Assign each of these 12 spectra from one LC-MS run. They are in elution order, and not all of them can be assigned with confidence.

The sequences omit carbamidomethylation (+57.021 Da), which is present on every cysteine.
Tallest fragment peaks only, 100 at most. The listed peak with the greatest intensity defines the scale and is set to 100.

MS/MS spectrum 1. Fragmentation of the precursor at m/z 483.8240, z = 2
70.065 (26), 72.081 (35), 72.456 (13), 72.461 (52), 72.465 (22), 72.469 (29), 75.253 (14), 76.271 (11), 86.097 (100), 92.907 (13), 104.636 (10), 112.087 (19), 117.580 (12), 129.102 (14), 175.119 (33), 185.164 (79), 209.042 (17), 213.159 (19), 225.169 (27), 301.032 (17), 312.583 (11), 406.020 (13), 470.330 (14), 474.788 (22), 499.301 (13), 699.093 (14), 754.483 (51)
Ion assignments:
mz,ion
70.065,imm P
72.081,imm V
86.097,imm L/I
112.087,imm R-NH3
129.102,y1-H2O
185.164,a2
213.159,b2
754.483,y6
Sequence: LVQLRPIK
Reliability: 60%
Runners-up: another sequence or form (40%)

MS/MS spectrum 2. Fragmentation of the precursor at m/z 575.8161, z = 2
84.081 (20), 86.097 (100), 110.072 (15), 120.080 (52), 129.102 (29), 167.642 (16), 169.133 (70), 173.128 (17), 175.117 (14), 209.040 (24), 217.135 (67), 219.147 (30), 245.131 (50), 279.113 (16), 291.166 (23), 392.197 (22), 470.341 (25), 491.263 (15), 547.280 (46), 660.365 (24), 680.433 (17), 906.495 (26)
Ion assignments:
mz,ion
84.081,imm K-NH3
86.097,imm L/I
120.080,imm F
129.102,y1-H2O
217.135,a2
245.131,b2
279.113,int(MF)
291.166,y3
392.197,b3
491.263,b4
547.280,y7
660.365,y8
906.495,y10
Sequence: IMFVLGGAASGK
Reliability: 90%
Runners-up: none in contention
Mods: none
Formula: C52H87N13O14S
Explained intensity: 68%
Order taken from the database: I1-M2, G6-A9, S10-K12

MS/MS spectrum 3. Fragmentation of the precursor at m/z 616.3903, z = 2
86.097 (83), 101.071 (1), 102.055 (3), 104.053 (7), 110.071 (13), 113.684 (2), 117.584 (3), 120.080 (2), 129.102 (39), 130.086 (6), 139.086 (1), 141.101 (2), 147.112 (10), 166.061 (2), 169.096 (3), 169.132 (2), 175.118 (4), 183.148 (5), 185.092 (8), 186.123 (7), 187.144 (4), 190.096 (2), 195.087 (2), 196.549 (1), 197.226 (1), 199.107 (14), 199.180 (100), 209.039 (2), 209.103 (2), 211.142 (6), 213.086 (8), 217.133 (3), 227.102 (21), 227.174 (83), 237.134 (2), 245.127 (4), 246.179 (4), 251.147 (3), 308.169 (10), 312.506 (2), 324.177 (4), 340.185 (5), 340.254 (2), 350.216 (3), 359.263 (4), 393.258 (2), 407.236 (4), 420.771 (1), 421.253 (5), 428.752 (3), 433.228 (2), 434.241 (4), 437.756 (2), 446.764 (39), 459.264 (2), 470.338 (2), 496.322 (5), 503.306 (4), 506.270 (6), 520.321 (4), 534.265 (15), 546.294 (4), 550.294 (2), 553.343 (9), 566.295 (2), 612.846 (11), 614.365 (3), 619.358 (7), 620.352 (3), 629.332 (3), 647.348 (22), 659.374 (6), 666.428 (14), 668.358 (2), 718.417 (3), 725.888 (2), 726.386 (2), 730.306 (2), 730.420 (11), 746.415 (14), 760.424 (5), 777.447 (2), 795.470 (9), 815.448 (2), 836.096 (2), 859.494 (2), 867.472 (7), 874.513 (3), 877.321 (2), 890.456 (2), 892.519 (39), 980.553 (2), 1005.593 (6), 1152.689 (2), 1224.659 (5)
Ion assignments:
mz,ion
86.097,imm L/I
102.055,imm E
110.071,imm H
129.102,y1-H2O
130.086,y1-NH3
147.112,y1
183.148,int(LP-CO)
195.087,int(GH)
199.107,int(PE-CO)
199.180,a2
211.142,int(LP)
227.102,int(PE)
227.174,b2
246.179,y2
251.147,int(HL)
308.169,int(LGH)
340.185,int(LPE)
340.254,b3
350.216,int(HLV)
359.263,y3
407.236,int(GHLV)
421.253,int(LGHL)
437.756,y8-H2O^2
446.764,y8^2
496.322,y4
503.306,y9^2
534.265,int(PELGH)
553.343,y5
647.348,int(PELGHL)
666.428,y6
795.470,y7
874.513,y8-H2O
892.519,y8
Sequence: LILPELGHLVK
Reliability: 99%
Runners-up: none in contention
Mods: none
Formula: C59H102N14O14
Explained intensity: 73%
Order taken from the database: none

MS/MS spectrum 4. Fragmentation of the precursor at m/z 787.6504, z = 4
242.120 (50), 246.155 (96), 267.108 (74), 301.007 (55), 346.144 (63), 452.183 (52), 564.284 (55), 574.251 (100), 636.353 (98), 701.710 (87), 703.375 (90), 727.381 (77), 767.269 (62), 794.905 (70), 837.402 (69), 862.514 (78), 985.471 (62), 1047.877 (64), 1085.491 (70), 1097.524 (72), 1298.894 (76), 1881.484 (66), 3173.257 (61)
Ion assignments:
mz,ion
246.155,y2
267.108,b2
346.144,b6^2
574.251,b12^2
703.375,y7
794.905,y14^2
1097.524,y10
Sequence: HESAEHAGTGLGLSIVHQIIQEHAGTVEAR
Reliability: 60%
Runners-up: another sequence or form (40%)

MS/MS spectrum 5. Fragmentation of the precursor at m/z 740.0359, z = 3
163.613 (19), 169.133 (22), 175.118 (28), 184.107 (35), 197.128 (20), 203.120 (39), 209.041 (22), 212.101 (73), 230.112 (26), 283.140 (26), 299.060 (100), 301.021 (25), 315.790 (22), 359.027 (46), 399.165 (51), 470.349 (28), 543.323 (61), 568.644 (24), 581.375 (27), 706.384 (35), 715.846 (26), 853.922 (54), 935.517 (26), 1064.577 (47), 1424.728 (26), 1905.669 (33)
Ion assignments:
mz,ion
175.118,y1
212.101,b2-H2O
230.112,b2
283.140,b3-H2O
399.165,int(PWD)
543.323,y5
706.384,y6
853.922,y14^2
935.517,y8
1064.577,y9
Sequence: QTAPNPWDMIETKYPIGTR
Reliability: 90%
Runners-up: none in contention
Mods: none
Formula: C99H152N26O30S
Explained intensity: 45%
Order taken from the database: Q1-T2, A3-N5, P6-I10, T12-K13, P15-T18

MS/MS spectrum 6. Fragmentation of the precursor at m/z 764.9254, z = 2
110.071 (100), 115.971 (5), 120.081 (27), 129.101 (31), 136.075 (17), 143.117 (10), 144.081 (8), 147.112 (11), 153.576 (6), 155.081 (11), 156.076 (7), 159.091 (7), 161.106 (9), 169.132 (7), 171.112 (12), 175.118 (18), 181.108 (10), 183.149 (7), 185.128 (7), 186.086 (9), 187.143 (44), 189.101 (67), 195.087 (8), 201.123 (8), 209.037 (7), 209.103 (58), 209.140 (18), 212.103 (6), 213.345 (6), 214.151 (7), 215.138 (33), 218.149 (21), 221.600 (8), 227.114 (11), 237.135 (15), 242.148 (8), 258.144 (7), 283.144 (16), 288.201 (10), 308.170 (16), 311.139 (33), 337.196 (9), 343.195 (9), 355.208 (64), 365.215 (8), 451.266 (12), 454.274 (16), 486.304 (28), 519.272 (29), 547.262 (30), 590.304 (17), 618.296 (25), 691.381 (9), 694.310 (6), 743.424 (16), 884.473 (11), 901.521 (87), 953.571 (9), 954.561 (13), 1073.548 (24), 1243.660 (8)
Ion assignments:
mz,ion
120.081,imm F
175.118,y1
187.143,a2
215.138,b2
242.148,int(LAG)
288.201,y2
343.195,b4
451.266,y8^2
691.381,y6
901.521,y8
1243.660,y12
Sequence: TLAGLGDPLGQAFLR
Reliability: 99%
Runners-up: none in contention
Mods: none
Formula: C69H113N19O20
Explained intensity: 23%
Order taken from the database: T1-L2, L5-D7, P8-L9, G10-F13

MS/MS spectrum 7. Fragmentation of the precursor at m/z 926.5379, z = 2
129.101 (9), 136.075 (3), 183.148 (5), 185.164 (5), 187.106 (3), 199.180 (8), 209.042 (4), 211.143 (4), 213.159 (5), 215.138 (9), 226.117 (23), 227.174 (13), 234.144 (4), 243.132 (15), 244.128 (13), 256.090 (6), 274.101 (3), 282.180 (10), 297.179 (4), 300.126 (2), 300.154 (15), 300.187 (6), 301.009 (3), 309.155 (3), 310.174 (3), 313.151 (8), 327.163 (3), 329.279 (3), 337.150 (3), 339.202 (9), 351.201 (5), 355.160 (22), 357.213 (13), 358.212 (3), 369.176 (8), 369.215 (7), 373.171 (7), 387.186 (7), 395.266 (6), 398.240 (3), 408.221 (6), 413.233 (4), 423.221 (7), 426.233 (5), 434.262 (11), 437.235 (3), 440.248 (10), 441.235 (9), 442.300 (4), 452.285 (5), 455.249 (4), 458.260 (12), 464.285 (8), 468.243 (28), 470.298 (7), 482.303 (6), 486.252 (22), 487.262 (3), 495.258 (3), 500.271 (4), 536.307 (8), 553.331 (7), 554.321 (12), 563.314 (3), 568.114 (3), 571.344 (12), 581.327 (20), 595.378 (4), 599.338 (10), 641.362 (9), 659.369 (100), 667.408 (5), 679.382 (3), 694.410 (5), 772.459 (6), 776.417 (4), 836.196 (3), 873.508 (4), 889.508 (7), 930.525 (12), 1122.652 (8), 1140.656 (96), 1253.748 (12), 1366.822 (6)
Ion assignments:
mz,ion
129.101,y1-H2O
183.148,int(IP-CO)
185.164,int(VL-CO)
187.106,int(SV)
199.180,int(LI-CO)
211.143,int(IP)
213.159,int(VL)
215.138,a2
226.117,int(PQ)
227.174,int(LI)
234.144,y2
243.132,b2
244.128,int(GSV)
256.090,int(EGS-H2O)
274.101,int(EGS)
300.154,b3
313.151,int(PQS)
339.202,int(LPQ)
357.213,int(GSVL)
369.176,b4-H2O
369.215,int(PLGT)
373.171,int(EGSV)
387.186,b4
426.233,int(LPQS)
434.262,y4
440.248,int(TLPQ)
458.260,a5
468.243,b5-H2O
486.252,b5
571.344,a6
581.327,b6-H2O
599.338,b6
641.362,y6-H2O
659.369,y6
694.410,b7-H2O
772.459,y7
873.508,y8
930.525,y9
1122.652,y11-H2O
1140.656,y11
1253.748,y12
1366.822,y13
Sequence: LEGSVLIPLGTLPQSLSK
Reliability: 99%
Runners-up: none in contention
Mods: none
Formula: C84H146N20O26
Explained intensity: 73%
Order taken from the database: L1-E2, P8-L9, P13-Q14, S15-L16, S17-K18

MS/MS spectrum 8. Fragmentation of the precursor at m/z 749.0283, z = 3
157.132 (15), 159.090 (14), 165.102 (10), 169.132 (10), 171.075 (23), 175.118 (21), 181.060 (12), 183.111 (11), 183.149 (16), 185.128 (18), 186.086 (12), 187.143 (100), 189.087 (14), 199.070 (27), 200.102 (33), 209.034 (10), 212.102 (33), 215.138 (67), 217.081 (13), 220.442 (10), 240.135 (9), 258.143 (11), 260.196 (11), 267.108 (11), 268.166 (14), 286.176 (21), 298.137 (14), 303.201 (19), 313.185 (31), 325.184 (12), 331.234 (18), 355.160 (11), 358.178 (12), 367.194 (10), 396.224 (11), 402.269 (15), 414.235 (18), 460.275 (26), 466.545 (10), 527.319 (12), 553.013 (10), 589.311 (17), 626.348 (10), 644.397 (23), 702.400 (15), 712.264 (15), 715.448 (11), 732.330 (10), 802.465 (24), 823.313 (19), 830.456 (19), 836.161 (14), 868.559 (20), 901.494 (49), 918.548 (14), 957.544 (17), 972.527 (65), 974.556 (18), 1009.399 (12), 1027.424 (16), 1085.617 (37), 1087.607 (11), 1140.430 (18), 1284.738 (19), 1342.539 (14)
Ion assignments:
mz,ion
159.090,imm W
189.087,a2
199.070,b2-H2O
217.081,b2
260.196,y2
268.166,int(LAT-H2O)
286.176,int(LAT)
298.137,b3-H2O
331.234,y3
355.160,b4-H2O
402.269,y4
644.397,y6
802.465,y8
823.313,b8-H2O
974.556,y10
1009.399,b9-H2O
1027.424,b9
1140.430,b10-H2O
Sequence: ESVGSDEHWMLATSALEAALK
Reliability: 90%
Runners-up: none in contention
Mods: none
Formula: C97H153N25O34S
Explained intensity: 24%
Order taken from the database: E1-S2, V3-W9, M10-L11, A12-T13, S14-A15, L16-E17, L20-K21

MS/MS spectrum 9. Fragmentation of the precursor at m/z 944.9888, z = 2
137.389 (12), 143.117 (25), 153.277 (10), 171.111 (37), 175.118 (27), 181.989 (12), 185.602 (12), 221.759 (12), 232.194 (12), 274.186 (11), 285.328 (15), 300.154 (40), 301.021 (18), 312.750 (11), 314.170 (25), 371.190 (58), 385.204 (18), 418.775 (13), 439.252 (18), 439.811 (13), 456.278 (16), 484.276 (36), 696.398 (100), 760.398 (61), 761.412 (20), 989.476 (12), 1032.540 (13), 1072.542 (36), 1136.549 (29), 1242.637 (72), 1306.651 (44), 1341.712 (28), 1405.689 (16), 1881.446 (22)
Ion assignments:
mz,ion
143.117,a2
171.111,b2
175.118,y1
274.186,y2
300.154,b3
314.170,int(EAL)
371.190,b4
456.278,a5
484.276,b5
696.398,y6-CH4SO
760.398,y6
989.476,y8
1072.542,y9-CH4SO
1136.549,y9
1242.637,y11-CH4SO
1306.651,y11
1341.712,y12-CH4SO
1405.689,y12
Sequence: AVEALVGLFNDPIM[Oxidation]EVR
Reliability: 99%
Runners-up: none in contention
Mods: oxidation on M14
Formula: C84H137N21O26S
Explained intensity: 74%
Order taken from the database: A1-V2, G7-L8, N10-D11, P12-E15

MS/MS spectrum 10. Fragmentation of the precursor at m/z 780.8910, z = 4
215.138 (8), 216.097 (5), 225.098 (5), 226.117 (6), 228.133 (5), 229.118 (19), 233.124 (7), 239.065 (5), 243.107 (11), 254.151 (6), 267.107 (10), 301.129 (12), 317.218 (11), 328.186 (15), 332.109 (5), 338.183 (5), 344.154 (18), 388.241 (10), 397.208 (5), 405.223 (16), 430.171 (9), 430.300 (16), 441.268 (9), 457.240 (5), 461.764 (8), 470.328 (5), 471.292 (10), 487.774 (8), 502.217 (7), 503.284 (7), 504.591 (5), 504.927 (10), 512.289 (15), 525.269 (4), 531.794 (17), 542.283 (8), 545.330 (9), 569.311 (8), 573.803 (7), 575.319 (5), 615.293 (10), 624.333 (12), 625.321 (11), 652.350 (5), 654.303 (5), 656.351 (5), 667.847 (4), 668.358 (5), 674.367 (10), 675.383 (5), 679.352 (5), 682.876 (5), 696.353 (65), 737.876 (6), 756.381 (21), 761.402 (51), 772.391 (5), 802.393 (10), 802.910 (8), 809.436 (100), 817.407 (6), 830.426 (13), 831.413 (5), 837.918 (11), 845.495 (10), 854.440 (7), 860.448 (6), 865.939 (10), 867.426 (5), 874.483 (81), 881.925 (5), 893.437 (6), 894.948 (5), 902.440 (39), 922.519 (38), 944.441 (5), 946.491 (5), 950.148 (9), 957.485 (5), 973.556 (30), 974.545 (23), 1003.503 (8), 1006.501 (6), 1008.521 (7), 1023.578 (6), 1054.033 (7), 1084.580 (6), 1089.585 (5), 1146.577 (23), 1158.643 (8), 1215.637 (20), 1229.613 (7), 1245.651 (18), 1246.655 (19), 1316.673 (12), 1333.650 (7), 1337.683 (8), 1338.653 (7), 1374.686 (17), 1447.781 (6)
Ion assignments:
mz,ion
471.292,y4
487.774,y8^2
504.591,y13^3
573.803,y10^2
756.381,y13^2
837.918,y14^2
845.495,y7
860.448,y21^3
950.148,y24^3
974.545,y8
1146.577,y10
1245.651,y11
1246.655,y11 isotope
1333.650,b12
1374.686,y12
Sequence: NGTGPDFREFVLIYHEVGDEAFRPLNK
Reliability: 90%
Runners-up: none in contention
Mods: none
Formula: C142H210N38O42
Explained intensity: 16%
Order taken from the database: N1-T3, G4-D6, F7-L12, G18-D19, A21-R23, P24-K27

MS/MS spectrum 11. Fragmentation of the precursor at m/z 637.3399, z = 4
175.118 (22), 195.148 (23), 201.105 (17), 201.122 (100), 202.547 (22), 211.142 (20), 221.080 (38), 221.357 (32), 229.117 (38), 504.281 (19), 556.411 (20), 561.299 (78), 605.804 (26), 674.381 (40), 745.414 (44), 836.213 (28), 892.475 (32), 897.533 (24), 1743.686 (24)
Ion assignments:
mz,ion
201.122,a2
229.117,b2
504.281,y5
561.299,y6
605.804,b11-NH3^2
674.381,y7
745.414,y8
892.475,y9
Sequence: DLTVDEVRELGASAVVFAIGAQGTK
Reliability: 90%
Runners-up: none in contention
Mods: none
Formula: C111H184N30O38
Explained intensity: 58%
Order taken from the database: D1-L2, T3-V16, A21-K25

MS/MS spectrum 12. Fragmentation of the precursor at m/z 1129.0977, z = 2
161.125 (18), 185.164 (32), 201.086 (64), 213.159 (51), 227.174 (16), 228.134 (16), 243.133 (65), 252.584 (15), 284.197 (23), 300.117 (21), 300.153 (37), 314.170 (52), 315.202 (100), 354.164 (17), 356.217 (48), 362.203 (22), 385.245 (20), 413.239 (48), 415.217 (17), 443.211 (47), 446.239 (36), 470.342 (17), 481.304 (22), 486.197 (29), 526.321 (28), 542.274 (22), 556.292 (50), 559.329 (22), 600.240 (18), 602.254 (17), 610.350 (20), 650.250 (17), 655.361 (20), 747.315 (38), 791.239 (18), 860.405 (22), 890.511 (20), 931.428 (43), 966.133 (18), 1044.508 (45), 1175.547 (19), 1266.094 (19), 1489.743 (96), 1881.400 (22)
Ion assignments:
mz,ion
185.164,a2
213.159,b2
284.197,b3
300.117,int(PSD)
300.153,int(VAE)
314.170,int(AEL)
315.202,y3
356.217,int(LEL)
385.245,a4
413.239,b4
443.211,int(AELE)
446.239,y4
486.197,int(PSDW)
526.321,b5
559.329,y5
600.240,int(PSDWN)
655.361,b6
890.511,y8
1489.743,y13
Sequence: LVAELELPSDWNFLALMPAK
Reliability: 99%
Runners-up: none in contention
Mods: none
Formula: C106H165N23O29S
Explained intensity: 53%
Order taken from the database: L1-V2, P8-N12, F13-A15, P18-K20

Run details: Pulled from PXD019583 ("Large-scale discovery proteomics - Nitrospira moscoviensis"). Sample: Nitrospira moscoviensis. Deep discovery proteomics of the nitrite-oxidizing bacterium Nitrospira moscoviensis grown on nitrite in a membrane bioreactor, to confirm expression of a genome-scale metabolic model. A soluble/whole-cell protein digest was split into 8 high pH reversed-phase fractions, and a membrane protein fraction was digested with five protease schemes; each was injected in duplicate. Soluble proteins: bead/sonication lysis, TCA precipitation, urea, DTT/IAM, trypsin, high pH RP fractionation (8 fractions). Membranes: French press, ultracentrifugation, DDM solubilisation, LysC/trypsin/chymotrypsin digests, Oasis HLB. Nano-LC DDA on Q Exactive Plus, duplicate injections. The peptides result from digestion with trypsin.